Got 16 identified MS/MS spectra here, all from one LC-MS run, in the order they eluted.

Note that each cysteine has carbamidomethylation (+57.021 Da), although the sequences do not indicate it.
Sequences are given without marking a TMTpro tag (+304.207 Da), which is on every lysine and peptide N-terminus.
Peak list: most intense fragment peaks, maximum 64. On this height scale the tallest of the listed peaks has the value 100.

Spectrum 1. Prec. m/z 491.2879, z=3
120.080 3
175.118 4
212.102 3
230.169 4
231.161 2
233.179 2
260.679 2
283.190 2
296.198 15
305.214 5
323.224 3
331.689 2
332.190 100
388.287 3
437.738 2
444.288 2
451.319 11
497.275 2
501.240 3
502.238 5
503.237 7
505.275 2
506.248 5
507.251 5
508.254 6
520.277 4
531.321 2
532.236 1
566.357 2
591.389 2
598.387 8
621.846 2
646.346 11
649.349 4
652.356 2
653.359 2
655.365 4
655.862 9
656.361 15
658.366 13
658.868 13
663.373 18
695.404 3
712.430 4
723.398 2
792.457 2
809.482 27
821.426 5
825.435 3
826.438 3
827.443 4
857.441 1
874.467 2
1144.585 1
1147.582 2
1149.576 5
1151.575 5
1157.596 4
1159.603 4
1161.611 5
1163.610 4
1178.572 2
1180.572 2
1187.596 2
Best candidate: RSDPNFK [very strong, 99%]
Molecular formula: C53[13C]14H108N14[15N]4O18; Neutral mass: 1470.842 Da
Fragment annotation: immonium F at 120.080 | int(PN) at 212.102 | b1^2+ at 231.161 | tag ion at 305.214 | b3^2+ at 332.190 | b5^2+ at 437.738 | y1 at 451.319 | b2-NH3 at 531.321 | y2 at 598.387 | b3-NH3 at 646.346 | b3 at 663.373 | y3-NH3 at 695.404 | y3 at 712.430 | y4-NH3 at 792.457 | y4 at 809.482 | b5-NH3 at 857.441 | b5 at 874.467

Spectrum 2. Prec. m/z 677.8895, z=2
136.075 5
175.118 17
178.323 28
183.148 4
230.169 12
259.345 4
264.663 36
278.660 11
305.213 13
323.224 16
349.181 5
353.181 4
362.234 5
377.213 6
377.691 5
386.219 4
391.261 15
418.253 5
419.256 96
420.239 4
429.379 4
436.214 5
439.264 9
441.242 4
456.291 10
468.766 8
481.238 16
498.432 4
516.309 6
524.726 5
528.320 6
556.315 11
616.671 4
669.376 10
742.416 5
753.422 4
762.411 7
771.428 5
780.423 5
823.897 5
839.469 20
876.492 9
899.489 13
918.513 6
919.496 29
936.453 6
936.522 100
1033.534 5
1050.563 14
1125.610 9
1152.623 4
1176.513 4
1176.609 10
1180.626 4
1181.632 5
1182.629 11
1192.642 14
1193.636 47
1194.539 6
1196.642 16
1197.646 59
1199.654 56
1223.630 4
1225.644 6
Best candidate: NPPGTQPIAR [very strong, 99%]
Molecular formula: C53[13C]7H100N16[15N]2O17; Neutral mass: 1353.764 Da
Fragment annotation: y1 at 175.118 | tag ion at 305.213 | int(PPGT) at 353.181 | a1 at 391.261 | b1 at 419.256 | y8^2+ at 420.239 | y4-NH3 at 439.264 | y4 at 456.291 | y9^2+ at 468.766 | int(PPGTQ) at 481.238 | b2 at 516.309 | precursor-NH3^2+ at 669.376 | y7 at 742.416 | b5-H2O at 753.422 | b5 at 771.428 | y8 at 839.469 | b6 at 899.489 | y9-H2O at 918.513 | y9-NH3 at 919.496 | y9 at 936.522

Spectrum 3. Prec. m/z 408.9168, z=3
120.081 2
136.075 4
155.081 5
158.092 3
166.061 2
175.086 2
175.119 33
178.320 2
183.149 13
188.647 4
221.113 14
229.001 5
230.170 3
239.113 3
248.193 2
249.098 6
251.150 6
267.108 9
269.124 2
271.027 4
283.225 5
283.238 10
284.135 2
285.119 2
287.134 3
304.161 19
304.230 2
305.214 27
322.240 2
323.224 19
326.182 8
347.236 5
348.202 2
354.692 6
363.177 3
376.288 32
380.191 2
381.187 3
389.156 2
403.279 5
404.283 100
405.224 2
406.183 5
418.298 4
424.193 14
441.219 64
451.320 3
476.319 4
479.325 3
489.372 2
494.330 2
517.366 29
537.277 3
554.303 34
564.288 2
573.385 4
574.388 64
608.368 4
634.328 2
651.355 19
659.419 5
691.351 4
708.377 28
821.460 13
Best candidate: VLGPIHER [very strong, 99%]
Molecular formula: C49[13C]7H94N14[15N]2O14; Neutral mass: 1223.729 Da
Fragment annotation: int(GP) at 155.081 | y1-NH3 at 158.092 | y1 at 175.119 | y3^2+ at 221.113 | int(HE-CO) at 239.113 | int(HE-H2O) at 249.098 | int(IH) at 251.150 | int(HE) at 267.108 | y2-NH3 at 287.134 | y2 at 304.161 | tag ion at 305.214 | y5^2+ at 326.182 | int(PIH) at 348.202 | y6^2+ at 354.692 | a1 at 376.288 | int(IHE) at 380.191 | b1 at 404.283 | int(GPIH) at 405.224 | y3-NH3 at 424.193 | y3 at 441.219 | a2 at 489.372 | b2 at 517.366 | y4-NH3 at 537.277 | y4 at 554.303 | b3 at 574.388 | y5-NH3 at 634.328 | y5 at 651.355 | y6-NH3 at 691.351 | y6 at 708.377 | y7 at 821.460

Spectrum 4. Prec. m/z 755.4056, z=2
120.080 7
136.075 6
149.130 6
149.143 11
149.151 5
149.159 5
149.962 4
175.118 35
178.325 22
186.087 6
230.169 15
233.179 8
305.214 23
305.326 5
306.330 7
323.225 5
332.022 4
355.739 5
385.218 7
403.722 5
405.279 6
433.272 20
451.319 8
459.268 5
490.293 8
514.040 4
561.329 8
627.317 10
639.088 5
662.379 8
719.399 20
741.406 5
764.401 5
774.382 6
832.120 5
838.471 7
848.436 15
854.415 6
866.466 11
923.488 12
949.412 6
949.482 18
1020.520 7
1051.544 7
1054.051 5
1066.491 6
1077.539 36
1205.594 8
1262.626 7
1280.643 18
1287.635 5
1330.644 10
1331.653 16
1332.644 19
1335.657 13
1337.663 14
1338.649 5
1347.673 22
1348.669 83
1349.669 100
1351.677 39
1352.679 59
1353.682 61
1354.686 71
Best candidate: QGATGFGQGNIR [very strong, 99%]
Molecular formula: C58[13C]7H105N19[15N]2O20; Neutral mass: 1508.797 Da
Fragment annotation: immonium F at 120.080 | y1 at 175.118 | tag ion at 305.214 | y3-NH3 at 385.218 | a1 at 405.279 | b1 at 433.272 | y4 at 459.268 | b2 at 490.293 | b3 at 561.329 | y6-NH3 at 627.317 | b4 at 662.379 | b5 at 719.399 | y7-NH3 at 774.382 | a6 at 838.471 | y8 at 848.436 | b6 at 866.466 | b7 at 923.488 | y9 at 949.482 | y10 at 1020.520 | b8 at 1051.544 | y11 at 1077.539 | b10-NH3 at 1205.594

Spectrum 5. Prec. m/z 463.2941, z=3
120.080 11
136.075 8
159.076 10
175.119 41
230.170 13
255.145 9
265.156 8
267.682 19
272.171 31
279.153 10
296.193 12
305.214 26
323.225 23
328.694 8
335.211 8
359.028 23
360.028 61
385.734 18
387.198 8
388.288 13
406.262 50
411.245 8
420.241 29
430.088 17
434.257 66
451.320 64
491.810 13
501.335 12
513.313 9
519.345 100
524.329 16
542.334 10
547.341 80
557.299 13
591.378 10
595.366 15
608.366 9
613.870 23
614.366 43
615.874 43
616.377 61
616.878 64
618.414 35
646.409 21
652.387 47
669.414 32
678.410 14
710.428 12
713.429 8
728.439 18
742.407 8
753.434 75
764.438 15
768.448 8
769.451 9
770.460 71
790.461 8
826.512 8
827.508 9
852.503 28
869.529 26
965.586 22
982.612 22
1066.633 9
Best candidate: TLVTGALRPR [very strong, 99%]
Molecular formula: C55[13C]7H111N17[15N]2O16; Neutral mass: 1386.860 Da
Fragment annotation: int(TG) at 159.076 | y1 at 175.119 | y2-NH3 at 255.145 | y2 at 272.171 | tag ion at 305.214 | y6^2+ at 335.211 | y7^2+ at 385.734 | b1 at 406.262 | y3-NH3 at 411.245 | y9^2+ at 491.810 | b2-H2O at 501.335 | b2 at 519.345 | y4-NH3 at 524.329 | y5-NH3 at 595.366 | b3 at 618.414 | y6-NH3 at 652.387 | y6 at 669.414 | y7-NH3 at 753.434 | y7 at 770.460 | y8-NH3 at 852.503 | y8 at 869.529 | y9-NH3 at 965.586 | y9 at 982.612

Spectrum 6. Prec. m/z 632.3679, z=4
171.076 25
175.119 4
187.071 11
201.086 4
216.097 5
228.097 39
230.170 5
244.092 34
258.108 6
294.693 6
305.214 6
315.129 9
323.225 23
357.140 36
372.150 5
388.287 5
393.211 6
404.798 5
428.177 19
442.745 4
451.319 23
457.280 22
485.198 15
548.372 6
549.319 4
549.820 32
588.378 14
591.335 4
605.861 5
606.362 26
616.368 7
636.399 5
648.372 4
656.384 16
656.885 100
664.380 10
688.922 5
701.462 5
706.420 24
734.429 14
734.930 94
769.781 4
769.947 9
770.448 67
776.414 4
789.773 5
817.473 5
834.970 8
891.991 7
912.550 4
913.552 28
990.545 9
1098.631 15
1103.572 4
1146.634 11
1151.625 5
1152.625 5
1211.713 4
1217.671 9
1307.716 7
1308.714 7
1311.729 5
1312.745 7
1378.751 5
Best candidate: KVM(+15.99)SQEIQEQLHK [strong, 90%]
Molecular formula: C92[13C]21H191N23[15N]6O32S; Neutral mass: 2525.442 Da
Fragment annotation: y2^2+ at 294.693 | tag ion at 305.214 | y1 at 451.319 | y2 at 588.378 | precursor-CH4SO^4+ at 616.368 | b6^2+ at 664.380 | y3 at 701.462 | y8-NH3 at 1311.729

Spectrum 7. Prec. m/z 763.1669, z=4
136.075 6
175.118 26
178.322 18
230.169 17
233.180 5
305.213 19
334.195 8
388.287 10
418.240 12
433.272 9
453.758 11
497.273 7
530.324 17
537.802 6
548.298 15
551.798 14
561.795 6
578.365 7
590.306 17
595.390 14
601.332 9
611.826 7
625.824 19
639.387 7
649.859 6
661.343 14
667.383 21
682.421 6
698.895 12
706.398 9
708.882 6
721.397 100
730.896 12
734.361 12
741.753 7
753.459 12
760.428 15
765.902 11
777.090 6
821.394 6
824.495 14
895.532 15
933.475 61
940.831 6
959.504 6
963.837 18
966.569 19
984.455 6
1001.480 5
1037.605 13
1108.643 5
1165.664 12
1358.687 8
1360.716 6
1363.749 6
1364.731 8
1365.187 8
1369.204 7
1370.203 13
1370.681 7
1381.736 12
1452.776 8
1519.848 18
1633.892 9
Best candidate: QDGESYKNPGKPDGVNYIR [very strong, 99%]
Molecular formula: C116[13C]21H216N30[15N]6O41; Neutral mass: 3048.638 Da
Fragment annotation: immonium Y at 136.075 | y1 at 175.118 | tag ion at 305.213 | b1 at 433.272 | b2 at 548.298 | b11^3+ at 706.398 | b7^2+ at 708.882 | y6 at 721.397 | b4 at 734.361 | y11^2+ at 760.428 | b8^2+ at 765.902 | b13^3+ at 777.090 | b5 at 821.394 | y8 at 933.475 | b6 at 984.455 | b17^2+ at 1381.736 | y11 at 1519.848 | y12 at 1633.892

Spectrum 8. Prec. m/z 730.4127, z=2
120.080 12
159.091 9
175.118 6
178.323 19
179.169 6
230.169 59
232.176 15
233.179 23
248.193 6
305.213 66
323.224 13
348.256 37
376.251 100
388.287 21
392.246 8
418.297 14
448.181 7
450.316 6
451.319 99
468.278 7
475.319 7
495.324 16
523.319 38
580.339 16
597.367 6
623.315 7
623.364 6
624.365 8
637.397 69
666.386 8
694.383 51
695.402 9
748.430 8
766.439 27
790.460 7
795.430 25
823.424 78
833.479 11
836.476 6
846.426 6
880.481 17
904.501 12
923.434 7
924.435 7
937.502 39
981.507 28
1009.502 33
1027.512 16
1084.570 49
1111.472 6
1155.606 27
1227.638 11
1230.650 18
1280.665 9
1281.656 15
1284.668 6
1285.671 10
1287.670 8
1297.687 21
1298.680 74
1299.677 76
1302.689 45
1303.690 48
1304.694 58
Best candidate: AFGNEWK [very strong, 99%]
Molecular formula: C56[13C]14H104N12[15N]4O17; Neutral mass: 1458.811 Da
Fragment annotation: immonium F at 120.080 | immonium W at 159.091 | tag ion at 305.213 | a1 at 348.256 | b1 at 376.251 | int(FGNE) at 448.181 | y1 at 451.319 | a2 at 495.324 | b2 at 523.319 | b3 at 580.339 | y2 at 637.397 | a4 at 666.386 | b4 at 694.383 | y3-H2O at 748.430 | y3 at 766.439 | a5 at 795.430 | b5 at 823.424 | y4 at 880.481 | y5 at 937.502 | a6 at 981.507 | b6 at 1009.502 | y6 at 1084.570

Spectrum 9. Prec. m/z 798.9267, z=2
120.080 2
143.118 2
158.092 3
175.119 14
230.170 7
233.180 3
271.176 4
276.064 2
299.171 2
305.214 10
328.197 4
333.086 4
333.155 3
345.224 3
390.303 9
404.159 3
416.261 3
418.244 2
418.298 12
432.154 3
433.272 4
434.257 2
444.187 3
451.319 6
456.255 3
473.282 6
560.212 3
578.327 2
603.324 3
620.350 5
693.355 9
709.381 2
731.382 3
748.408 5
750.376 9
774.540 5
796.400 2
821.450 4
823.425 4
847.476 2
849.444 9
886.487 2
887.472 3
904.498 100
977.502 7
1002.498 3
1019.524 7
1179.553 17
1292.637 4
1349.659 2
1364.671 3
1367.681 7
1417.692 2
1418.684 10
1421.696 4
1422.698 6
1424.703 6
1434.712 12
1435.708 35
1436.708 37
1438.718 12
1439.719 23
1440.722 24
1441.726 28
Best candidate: ICDGVQFGAGIR [very strong, 99%]
Molecular formula: C63[13C]7H114N18[15N]2O20S; Neutral mass: 1595.839 Da
Fragment annotation: immonium F at 120.080 | y1-NH3 at 158.092 | y1 at 175.119 | y2-NH3 at 271.176 | int(CD) at 276.064 | int(GAGI) at 299.171 | tag ion at 305.214 | y3-NH3 at 328.197 | int(CDG) at 333.086 | int(QFG) at 333.155 | y3 at 345.224 | a1 at 390.303 | y4 at 416.261 | b1 at 418.298 | int(CDGV) at 432.154 | y5-NH3 at 456.255 | y5 at 473.282 | b2 at 578.327 | y6-NH3 at 603.324 | y6 at 620.350 | b3 at 693.355 | y7-NH3 at 731.382 | y7 at 748.408 | b4 at 750.376 | a5 at 821.450 | y8 at 847.476 | b5 at 849.444 | y9-NH3 at 887.472 | y9 at 904.498 | b6 at 977.502 | y10-NH3 at 1002.498 | y10 at 1019.524 | y11 at 1179.553

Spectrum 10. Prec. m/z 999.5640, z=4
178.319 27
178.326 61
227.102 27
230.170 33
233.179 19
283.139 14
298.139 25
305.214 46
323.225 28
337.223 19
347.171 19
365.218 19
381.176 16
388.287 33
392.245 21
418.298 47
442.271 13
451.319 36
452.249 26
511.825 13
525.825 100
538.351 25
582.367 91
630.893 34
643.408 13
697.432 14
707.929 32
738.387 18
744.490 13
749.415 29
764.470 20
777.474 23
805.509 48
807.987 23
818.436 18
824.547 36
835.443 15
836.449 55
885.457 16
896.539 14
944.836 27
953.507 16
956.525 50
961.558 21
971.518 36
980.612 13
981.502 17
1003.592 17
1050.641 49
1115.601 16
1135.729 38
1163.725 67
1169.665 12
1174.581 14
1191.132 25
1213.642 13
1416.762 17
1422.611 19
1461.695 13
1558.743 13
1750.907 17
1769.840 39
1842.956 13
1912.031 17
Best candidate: SKPELPPGLSPEATAPVTPSRPEGGEPGLSK [strong, 90%]
Molecular formula: C159[13C]21H295N39[15N]6O55; Neutral mass: 3994.227 Da
Fragment annotation: int(PE) at 227.102 | int(PEA) at 298.139 | tag ion at 305.214 | int(LPPG) at 365.218 | b1 at 392.245 | y1 at 451.319 | int(PPGLS) at 452.249 | b4^2+ at 525.825 | y2 at 538.351 | b5^2+ at 582.367 | b6^2+ at 630.893 | b8^2+ at 707.929 | b9^2+ at 764.470 | y5 at 805.509 | b10^2+ at 807.987 | b2 at 824.547 | y26^3+ at 944.836 | y16^2+ at 956.525 | b4 at 1050.641 | b28^3+ at 1115.601 | a5 at 1135.729 | b5 at 1163.725 | y21^2+ at 1191.132 | y26^2+ at 1416.762 | y16 at 1912.031

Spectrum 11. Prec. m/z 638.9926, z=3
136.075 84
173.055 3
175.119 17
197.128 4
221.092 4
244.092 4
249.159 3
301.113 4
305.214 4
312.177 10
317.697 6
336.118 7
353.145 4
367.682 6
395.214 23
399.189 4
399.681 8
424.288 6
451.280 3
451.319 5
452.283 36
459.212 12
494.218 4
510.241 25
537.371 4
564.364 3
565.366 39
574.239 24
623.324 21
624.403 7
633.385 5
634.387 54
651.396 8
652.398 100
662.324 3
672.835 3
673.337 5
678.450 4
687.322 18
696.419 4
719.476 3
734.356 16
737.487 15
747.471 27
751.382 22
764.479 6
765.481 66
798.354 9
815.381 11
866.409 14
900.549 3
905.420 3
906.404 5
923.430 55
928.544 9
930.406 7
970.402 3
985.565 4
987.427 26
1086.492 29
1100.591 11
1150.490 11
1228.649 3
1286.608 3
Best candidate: FLSLYGDQIDM(+15.99)HR [very strong, 99%]
Molecular formula: C79[13C]7H132N20[15N]2O25S; Neutral mass: 1913.956 Da
Fragment annotation: immonium Y at 136.075 | int(GD) at 173.055 | y1 at 175.119 | int(YG) at 221.092 | int(DQ) at 244.092 | int(GDQ) at 301.113 | tag ion at 305.214 | y2 at 312.177 | int(YGD) at 336.118 | y3-CH4SO at 395.214 | y6-H2O^2+ at 399.189 | y6-NH3^2+ at 399.681 | a1 at 424.288 | b1 at 452.283 | y3 at 459.212 | y8^2+ at 494.218 | y4-CH4SO at 510.241 | a2 at 537.371 | b2 at 565.366 | y4 at 574.239 | y5-CH4SO at 623.324 | a3 at 624.403 | b3-H2O at 634.387 | b3 at 652.398 | y5 at 687.322 | a4 at 737.487 | b4-H2O at 747.471 | y6-CH4SO at 751.382 | b4 at 765.481 | y6-NH3 at 798.354 | y6 at 815.381 | y7-CH4SO at 866.409 | a5 at 900.549 | y8-CH4SO at 923.430 | b5 at 928.544 | y7 at 930.406 | y8-NH3 at 970.402 | b6 at 985.565 | y8 at 987.427 | y9-CH4SO at 1086.492 | b7 at 1100.591 | y9 at 1150.490 | b8 at 1228.649 | y11-CH4SO at 1286.608

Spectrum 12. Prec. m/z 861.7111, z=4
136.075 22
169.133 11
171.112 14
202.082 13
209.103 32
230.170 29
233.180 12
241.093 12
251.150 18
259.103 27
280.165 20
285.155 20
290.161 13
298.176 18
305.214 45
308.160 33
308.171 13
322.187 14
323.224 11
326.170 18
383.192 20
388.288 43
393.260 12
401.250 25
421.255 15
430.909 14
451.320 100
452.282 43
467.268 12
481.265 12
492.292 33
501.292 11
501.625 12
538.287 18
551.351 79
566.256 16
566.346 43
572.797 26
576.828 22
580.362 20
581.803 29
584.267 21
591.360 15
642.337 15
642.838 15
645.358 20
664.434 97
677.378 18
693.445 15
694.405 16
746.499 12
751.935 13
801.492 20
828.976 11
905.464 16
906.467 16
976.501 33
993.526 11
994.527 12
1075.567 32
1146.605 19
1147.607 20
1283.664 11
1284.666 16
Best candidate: FVIHCNSPVWGADKCEELLEK [very strong, 99%]
Molecular formula: C136[13C]21H246N32[15N]6O43S2; Neutral mass: 3442.815 Da
Fragment annotation: tag ion at 305.214 | b4^2+ at 401.250 | y1 at 451.320 | b1 at 452.282 | b5^2+ at 481.265 | b6^2+ at 538.287 | b2 at 551.351 | b7-H2O^2+ at 572.797 | y2 at 580.362 | b7^2+ at 581.803 | b3 at 664.434 | y3 at 693.445 | b4 at 801.492 | y8^2+ at 828.976 | b6 at 1075.567

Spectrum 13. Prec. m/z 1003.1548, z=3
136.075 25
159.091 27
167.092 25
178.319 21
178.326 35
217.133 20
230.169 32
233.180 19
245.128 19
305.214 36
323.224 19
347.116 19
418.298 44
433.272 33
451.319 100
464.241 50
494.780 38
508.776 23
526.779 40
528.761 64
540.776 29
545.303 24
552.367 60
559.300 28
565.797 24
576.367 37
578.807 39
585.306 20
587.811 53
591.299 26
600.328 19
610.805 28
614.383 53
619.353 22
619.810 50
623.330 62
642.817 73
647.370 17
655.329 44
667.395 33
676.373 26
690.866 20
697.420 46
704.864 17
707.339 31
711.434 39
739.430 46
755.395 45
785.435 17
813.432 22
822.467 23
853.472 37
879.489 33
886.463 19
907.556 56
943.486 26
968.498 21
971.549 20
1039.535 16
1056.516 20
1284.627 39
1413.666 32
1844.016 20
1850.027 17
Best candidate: LGTYM(+15.99)GHTGAVWCVDADWDTK [very strong, 99%]
Molecular formula: C121[13C]14H201N29[15N]4O40S2; Neutral mass: 3006.443 Da
Fragment annotation: immonium Y at 136.075 | immonium W at 159.091 | tag ion at 305.214 | b1 at 418.298 | y1 at 451.319 | b7^2+ at 540.776 | y2 at 552.367 | b3 at 576.367 | b8^2+ at 591.299 | b9-H2O^2+ at 610.805 | b9^2+ at 619.810 | b10^2+ at 655.329 | y3 at 667.395 | b11^2+ at 704.864 | y9^2+ at 707.339 | a4 at 711.434 | b4 at 739.430 | b5-CH4SO at 822.467 | y4 at 853.472 | b6-CH4SO at 879.489 | b5 at 886.463 | b6 at 943.486 | y5 at 968.498 | y6 at 1039.535 | y9 at 1413.666

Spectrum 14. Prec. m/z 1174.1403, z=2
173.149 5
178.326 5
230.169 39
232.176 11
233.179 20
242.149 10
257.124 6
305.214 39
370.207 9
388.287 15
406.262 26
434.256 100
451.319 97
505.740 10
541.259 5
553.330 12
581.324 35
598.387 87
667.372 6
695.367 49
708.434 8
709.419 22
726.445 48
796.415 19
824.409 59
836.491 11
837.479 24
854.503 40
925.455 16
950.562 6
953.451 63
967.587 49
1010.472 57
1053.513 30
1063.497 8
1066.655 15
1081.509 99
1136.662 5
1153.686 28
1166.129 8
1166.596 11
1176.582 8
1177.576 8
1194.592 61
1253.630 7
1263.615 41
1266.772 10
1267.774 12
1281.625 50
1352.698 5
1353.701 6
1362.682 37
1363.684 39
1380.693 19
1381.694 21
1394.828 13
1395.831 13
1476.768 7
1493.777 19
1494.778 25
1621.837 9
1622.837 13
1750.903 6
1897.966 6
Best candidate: EFNEEGALSVLQQFK [very strong, 99%]
Molecular formula: C94[13C]14H169N21[15N]4O32; Neutral mass: 2346.266 Da
Fragment annotation: int(LQ) at 242.149 | int(QQ) at 257.124 | tag ion at 305.214 | int(LQQ) at 370.207 | a1 at 406.262 | b1 at 434.256 | y1 at 451.319 | a2 at 553.330 | b2 at 581.324 | y2 at 598.387 | a3 at 667.372 | b3 at 695.367 | y3-H2O at 708.434 | y3-NH3 at 709.419 | y3 at 726.445 | a4 at 796.415 | b4 at 824.409 | y4-H2O at 836.491 | y4-NH3 at 837.479 | y4 at 854.503 | a5 at 925.455 | y5-NH3 at 950.562 | b5 at 953.451 | y5 at 967.587 | b6 at 1010.472 | a7 at 1053.513 | b7-H2O at 1063.497 | y6 at 1066.655 | b7 at 1081.509 | y7-NH3 at 1136.662 | y7 at 1153.686 | a8 at 1166.596 | b8-H2O at 1176.582 | b8-NH3 at 1177.576 | b8 at 1194.592 | a9 at 1253.630 | b9-H2O at 1263.615 | y8 at 1266.772 | y8 isotope at 1267.774 | b9 at 1281.625 | a10 at 1352.698 | a10 isotope at 1353.701 | b10-H2O at 1362.682 | b10-H2O isotope at 1363.684 | b10 at 1380.693 | b10 isotope at 1381.694 | y10 at 1394.828 | y10 isotope at 1395.831 | b11 at 1493.777 | b11 isotope at 1494.778 | b12 at 1621.837 | b12 isotope at 1622.837

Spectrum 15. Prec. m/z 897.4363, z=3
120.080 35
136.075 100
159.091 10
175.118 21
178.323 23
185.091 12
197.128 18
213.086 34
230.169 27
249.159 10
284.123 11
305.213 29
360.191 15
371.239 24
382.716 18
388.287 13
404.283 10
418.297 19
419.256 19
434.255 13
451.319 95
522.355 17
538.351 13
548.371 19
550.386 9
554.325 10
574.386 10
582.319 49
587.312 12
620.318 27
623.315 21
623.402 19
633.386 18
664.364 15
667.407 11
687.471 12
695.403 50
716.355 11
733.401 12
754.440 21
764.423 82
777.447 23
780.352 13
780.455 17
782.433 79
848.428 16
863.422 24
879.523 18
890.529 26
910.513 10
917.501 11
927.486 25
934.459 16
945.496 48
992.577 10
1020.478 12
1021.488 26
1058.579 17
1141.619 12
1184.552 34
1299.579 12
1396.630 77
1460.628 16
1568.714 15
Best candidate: NYLSYLTAPDYSAFETDIM(+15.99)R [strong, 90%]
Molecular formula: C115[13C]7H181N25[15N]2O39S; Neutral mass: 2689.287 Da
Fragment annotation: immonium F at 120.080 | immonium Y at 136.075 | y1 at 175.118 | int(APD) at 284.123 | tag ion at 305.213 | y3-CH4SO at 371.239 | b1 at 419.256 | a2 at 554.325 | b2 at 582.319 | y5-CH4SO at 587.312 | a3 at 667.407 | b3 at 695.403 | y6-CH4SO at 716.355 | a4 at 754.440 | b4-H2O at 764.423 | y6 at 780.352 | b4 at 782.433 | y7-CH4SO at 863.422 | a5 at 917.501 | b5-H2O at 927.486 | y8-CH4SO at 934.459 | b5 at 945.496 | y9-CH4SO at 1021.488 | b6 at 1058.579 | b7-H2O at 1141.619 | y10-CH4SO at 1184.552 | y11-CH4SO at 1299.579 | y12-CH4SO at 1396.630 | y12 at 1460.628 | y14-CH4SO at 1568.714
Likely also present: VVALSMSPVDDTFISGSLDK/3 at m/z 897.16, with y1 at 451.319 | b3 at 574.386 | b4 at 687.471 | y6 at 910.513 | b7 at 992.577

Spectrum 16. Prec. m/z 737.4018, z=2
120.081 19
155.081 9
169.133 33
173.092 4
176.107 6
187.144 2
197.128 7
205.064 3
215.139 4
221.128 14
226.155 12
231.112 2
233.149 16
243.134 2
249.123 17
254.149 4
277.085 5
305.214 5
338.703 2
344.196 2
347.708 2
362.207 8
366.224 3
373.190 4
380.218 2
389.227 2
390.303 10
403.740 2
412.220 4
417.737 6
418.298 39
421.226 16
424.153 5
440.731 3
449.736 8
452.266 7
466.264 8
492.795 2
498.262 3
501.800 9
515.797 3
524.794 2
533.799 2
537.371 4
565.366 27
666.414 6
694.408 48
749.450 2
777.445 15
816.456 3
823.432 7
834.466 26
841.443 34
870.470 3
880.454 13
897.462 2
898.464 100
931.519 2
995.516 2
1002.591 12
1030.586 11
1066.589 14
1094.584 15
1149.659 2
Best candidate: IFEM(+15.99)GPVFTL [very strong, 99%]
Molecular formula: C64[13C]7H109N11[15N]2O18S; Neutral mass: 1472.789 Da
Fragment annotation: immonium F at 120.081 | int(GP) at 155.081 | int(PV-CO) at 169.133 | int(PV) at 197.128 | int(M(+15.99)G) at 205.064 | y2-H2O at 215.139 | int(FT-CO) at 221.128 | int(FT-H2O) at 231.112 | y2 at 233.149 | int(FT) at 249.123 | int(GPV) at 254.149 | int(EM(+15.99)) at 277.085 | tag ion at 305.214 | int(PVF) at 344.196 | y3-H2O at 362.207 | y3 at 380.218 | a1 at 390.303 | b1 at 418.298 | int(FEM(+15.99)) at 424.153 | a2 at 537.371 | b2 at 565.366 | a3 at 666.414 | b3 at 694.408 | b4-CH4SO at 777.445 | b4-H2O at 823.432 | b5-CH4SO at 834.466 | b4 at 841.443 | a5 at 870.470 | b5-H2O at 880.454 | b5 at 898.464 | b6-CH4SO at 931.519 | b6 at 995.516 | b7-CH4SO at 1030.586 | a7 at 1066.589 | b7 at 1094.584

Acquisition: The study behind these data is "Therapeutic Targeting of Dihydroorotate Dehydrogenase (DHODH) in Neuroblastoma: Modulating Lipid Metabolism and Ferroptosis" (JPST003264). Sample: Homo sapiens. The study tests whether the multi-kinase inhibitor Regorafenib acts through DHODH inhibition in neuroblastoma. Proteomes of SK-N-BE(2)C cells treated with Regorafenib or DMSO were compared with DHODH shRNA knockdown and LacZ control cells, three biological replicates each. All samples were multiplexed in one TMTpro 18-plex set and fractionated. Recorded for this sample: strain: SK-N-BE(2)C; material: cells; medium: DMEM with 10% fetal bovine serum; mixed conditions: Regorafenib vs DMSO vehicle, DHODH shRNA knockdown vs LacZ control; fraction: fraction 7. Digest: trypsin. Tandem mass spectra were obtained on Orbitrap Fusion Lumos by means of HCD fragmentation.